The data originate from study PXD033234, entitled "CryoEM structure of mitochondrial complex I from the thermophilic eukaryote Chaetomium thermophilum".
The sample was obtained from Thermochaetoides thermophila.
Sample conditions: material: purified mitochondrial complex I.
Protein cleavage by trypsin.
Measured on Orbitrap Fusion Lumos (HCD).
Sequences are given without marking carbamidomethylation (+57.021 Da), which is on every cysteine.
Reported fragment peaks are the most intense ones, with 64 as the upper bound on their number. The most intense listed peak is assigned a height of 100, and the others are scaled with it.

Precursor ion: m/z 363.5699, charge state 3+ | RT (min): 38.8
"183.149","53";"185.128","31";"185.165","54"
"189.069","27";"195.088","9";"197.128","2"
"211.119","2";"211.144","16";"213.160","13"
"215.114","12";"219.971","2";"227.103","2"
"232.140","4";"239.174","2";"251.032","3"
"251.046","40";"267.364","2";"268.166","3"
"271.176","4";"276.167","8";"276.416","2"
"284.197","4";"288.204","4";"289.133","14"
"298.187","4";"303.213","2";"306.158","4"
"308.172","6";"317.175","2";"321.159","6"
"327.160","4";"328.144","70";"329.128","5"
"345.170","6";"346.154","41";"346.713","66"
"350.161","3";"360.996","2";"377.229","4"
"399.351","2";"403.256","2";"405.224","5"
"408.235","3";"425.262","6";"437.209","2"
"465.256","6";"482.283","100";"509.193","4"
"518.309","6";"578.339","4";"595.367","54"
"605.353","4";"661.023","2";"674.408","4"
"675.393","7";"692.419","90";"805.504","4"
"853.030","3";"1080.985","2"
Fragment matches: 288.204 -> y2 +IR; 425.262 -> y3 +H; 482.283 -> y4 +G; 595.367 -> y5 +I; 298.187 -> y5^2+; 692.419 -> y6 +P; 346.713 -> y6^2+; 805.504 -> y7 +L; 403.256 -> y7^2+; 185.128 -> b2 +AL; 284.197 -> b3 +V; 271.176 -> y2-NH3; 408.235 -> y3-NH3; 465.256 -> y4-NH3; 578.339 -> y5-NH3; 675.393 -> y6-NH3; 183.149 -> int. LP-CO; 185.165 -> int. LV-CO; 195.088 -> int. GH; 211.144 -> int. LP; 213.160 -> int. LV; 268.166 -> int. PIG; 308.172 -> int. IGH; 405.224 -> int. PIGH; 518.309 -> int. PIGHI
Putative peptide: ALVLPIGHIR
Estimated confidence: firm, 99%
Alternatives: nothing close
Error: +1.2 ppm
Backbone bonds with an ion: 7 of 9
Protein match: Hypercellular protein hypA-like protein (CTHT_0028180, G0S7H7)
Residues: 16-25
Order taken from the database: A1-L2, I9-R10